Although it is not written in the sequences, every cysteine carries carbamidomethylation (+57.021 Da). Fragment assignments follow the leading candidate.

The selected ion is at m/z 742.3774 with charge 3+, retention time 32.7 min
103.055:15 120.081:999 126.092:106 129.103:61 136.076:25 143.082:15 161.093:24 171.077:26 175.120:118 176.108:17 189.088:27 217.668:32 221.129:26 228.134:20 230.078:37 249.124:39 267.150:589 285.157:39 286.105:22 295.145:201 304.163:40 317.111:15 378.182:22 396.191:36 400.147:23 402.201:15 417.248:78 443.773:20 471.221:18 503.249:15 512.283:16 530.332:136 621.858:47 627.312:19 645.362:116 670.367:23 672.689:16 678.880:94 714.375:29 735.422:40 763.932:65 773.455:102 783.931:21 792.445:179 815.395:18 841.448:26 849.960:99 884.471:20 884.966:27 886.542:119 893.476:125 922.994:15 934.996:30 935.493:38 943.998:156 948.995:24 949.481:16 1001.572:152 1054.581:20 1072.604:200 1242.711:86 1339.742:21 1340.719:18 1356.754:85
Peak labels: 120.081 is immonium F, 161.093 is internal TS-CO, 171.077 is internal TS-H2O, 175.120 is y1, 189.088 is internal TS, 221.129 is internal FT-CO, 228.134 is internal LN, 230.078 is internal DGG, 249.124 is internal FT, 267.150 is a2, 285.157 is internal GLN, 295.145 is b2, 304.163 is y2, 317.111 is internal SDGG, 378.182 is b3-H2O, 396.191 is b3, 417.248 is y3, 443.773 is y7++, 530.332 is y4, 645.362 is y5, 773.455 is y6, 886.542 is y7, 1001.572 is y8, 1072.604 is y9
First choice: FFTSDGGLNK(+86.00)ADIKDILER 99%
Elemental formula: C98H153N25O34; Monoisotopic mass: 2224.1012 Da; Mass error: +4.1 ppm; Share of listed intensity explained: 65%; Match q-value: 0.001; Observed mass: 2224.110 Da

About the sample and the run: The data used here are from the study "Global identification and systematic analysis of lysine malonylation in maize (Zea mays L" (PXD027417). This one is from Zea mays. Urea extraction of leaf protein, TCA precipitation, trypsin digestion, high-pH reversed-phase fractionation, anti-malonyllysine antibody enrichment; EASY-nLC 1000 nanoLC with Q Exactive Plus, data-dependent MS/MS. Sample conditions: strain: Qingnong-11; material: young leaves; time: four-leaf stage; setting: greenhouse, 25 °C; extract: anti-malonyllysine antibody enrichment of tryptic peptides. The peptides result from digestion with trypsin. Instrument used: Q Exactive Plus. Fragmentation used: HCD.